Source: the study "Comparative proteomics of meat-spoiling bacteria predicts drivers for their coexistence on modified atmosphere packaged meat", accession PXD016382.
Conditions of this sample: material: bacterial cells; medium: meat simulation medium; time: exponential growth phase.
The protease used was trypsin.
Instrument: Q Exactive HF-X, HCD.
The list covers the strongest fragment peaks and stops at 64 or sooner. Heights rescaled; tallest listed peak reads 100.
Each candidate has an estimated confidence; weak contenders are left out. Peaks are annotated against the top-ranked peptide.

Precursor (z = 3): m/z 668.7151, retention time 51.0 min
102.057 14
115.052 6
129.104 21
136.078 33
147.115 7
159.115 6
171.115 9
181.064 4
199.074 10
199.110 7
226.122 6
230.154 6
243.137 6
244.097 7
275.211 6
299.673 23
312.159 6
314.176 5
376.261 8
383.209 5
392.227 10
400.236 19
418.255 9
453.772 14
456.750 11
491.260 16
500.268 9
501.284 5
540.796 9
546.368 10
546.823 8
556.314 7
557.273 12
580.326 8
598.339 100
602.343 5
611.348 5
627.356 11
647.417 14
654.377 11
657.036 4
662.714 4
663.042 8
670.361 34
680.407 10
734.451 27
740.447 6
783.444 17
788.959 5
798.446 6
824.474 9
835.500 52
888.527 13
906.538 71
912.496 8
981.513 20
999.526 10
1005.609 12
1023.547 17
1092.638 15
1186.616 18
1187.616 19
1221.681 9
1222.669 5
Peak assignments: 102.057: immonium E; 115.052: b1; 129.104: y1-H2O; 147.115: y1; 171.115: int(VA); 230.154: int(TK); 243.137: int(EL); 275.211: y2; 314.176: int(AEL); 376.261: y3; 392.227: b7 2+; 418.255: y8 2+; 453.772: y9 2+; 456.750: b8 2+; 491.260: b9-H2O 2+; 500.268: b9 2+; 540.796: b10-H2O 2+; 546.368: y5; 546.823: y11 2+; 557.273: b5; 602.343: y12-H2O 2+; 611.348: y12 2+; 647.417: y6; 662.714: precursor-H2O 3+; 663.042: precursor-NH3 3+; 670.361: b6; 734.451: y7; 783.444: b7; 788.959: y15 2+; 824.474: y16 2+; 835.500: y8; 888.527: y17 2+; 906.538: y9; 912.496: b8; 981.513: b9-H2O; 999.526: b9; 1005.609: y10; 1092.638: y11; 1221.681: y12
Suggested sequence: (carb)-ANKAELIESVATSTGLTKK
Confidence: moderate